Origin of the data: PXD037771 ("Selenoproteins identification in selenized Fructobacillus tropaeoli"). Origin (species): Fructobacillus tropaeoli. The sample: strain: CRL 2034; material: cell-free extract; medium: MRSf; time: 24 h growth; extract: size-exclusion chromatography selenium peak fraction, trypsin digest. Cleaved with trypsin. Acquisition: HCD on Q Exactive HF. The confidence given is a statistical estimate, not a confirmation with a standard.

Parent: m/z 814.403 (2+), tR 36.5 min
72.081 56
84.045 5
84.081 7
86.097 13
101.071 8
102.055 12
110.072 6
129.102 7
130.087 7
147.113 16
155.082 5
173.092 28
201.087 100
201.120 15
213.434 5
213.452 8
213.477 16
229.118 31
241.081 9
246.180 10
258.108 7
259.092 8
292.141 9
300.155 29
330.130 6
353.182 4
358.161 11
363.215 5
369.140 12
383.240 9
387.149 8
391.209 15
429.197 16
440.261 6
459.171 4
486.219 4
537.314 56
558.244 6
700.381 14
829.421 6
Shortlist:
1. AEVEEQLEYPGHVK, probability 99%
Intensity explained: 89%
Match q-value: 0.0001
Protein match: Ribonuclease Y (rny, A0A3F3HFS2)
Protein positions: 491-504
Protein's organism: Fructobacillus tropaeoli
Neutral mass: 1626.791 Da
Order not fixed by the main ion series: A1-E2, Q6-L7
Peak labels:
201.087 → b2
72.081 → imm(V)
537.314 → y5
229.118 → int EV
300.155 → b3
173.092 → a2
147.113 → y1
429.197 → b4
391.209 → int PGHV
700.381 → y6
86.097 → imm(L/I)
369.140 → int EEQ-H2O
102.055 → imm(E)
358.161 → int EVE
246.180 → y2
383.240 → y3
292.141 → int PGH
241.081 → int EE-H2O
387.149 → int EEQ
101.071 → imm(Q)
259.092 → int EE
84.081 → imm(K-NH3)
129.102 → y1-H2O
130.087 → y1-NH3
258.108 → int EQ
440.261 → y4
829.421 → y7
110.072 → imm(H)
558.244 → b5
155.082 → int PG
84.045 → imm(E-H2O)
486.219 → int VEEQ